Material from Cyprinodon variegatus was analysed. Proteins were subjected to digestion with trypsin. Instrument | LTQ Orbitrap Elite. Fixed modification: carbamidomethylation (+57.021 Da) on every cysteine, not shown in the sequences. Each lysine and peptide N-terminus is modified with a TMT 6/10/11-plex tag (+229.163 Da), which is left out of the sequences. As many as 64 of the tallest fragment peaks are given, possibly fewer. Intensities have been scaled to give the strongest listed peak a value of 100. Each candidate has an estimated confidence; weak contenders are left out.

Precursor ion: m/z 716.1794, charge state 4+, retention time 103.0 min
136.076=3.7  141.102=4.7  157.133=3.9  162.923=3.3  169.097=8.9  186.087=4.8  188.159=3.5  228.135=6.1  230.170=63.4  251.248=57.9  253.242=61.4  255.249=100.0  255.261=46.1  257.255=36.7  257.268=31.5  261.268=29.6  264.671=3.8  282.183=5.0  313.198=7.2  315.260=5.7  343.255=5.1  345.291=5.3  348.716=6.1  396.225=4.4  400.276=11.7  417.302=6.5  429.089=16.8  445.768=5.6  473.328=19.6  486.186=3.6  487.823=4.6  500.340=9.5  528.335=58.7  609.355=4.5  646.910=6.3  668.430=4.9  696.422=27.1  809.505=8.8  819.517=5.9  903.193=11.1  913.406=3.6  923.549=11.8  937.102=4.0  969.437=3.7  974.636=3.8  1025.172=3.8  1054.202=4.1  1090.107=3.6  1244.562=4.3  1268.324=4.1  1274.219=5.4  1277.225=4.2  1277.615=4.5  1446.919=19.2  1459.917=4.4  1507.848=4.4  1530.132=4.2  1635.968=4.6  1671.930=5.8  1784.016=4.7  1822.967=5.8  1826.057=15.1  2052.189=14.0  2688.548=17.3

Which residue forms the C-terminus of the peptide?
K = lysine.

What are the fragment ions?
473.328 → y(2)
974.636 → y(5)
487.823 → y(5)++
1446.919 → y(7)
1826.057 → y(10)
609.355 → y(10)+++
343.255 → b(1)
400.276 → b(2)
528.335 → b(3)
696.422 → b(5)
809.505 → b(6)
923.549 → b(7)
315.260 → a(1)
500.340 → a(3)
668.430 → a(5)
282.183 → int. PAI
396.225 → int. PAIN
136.076 → imm(Y)
230.170 → tag ion

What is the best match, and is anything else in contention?
LGQPAINIYTDKDSGKPK, 99%

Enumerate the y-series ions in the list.
y2, y5, y7 and y10.

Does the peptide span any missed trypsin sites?
Yes, 1: after K12.

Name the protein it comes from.
EWS RNA-binding protein 1b (A0A3Q2D020), residues 354 to 371.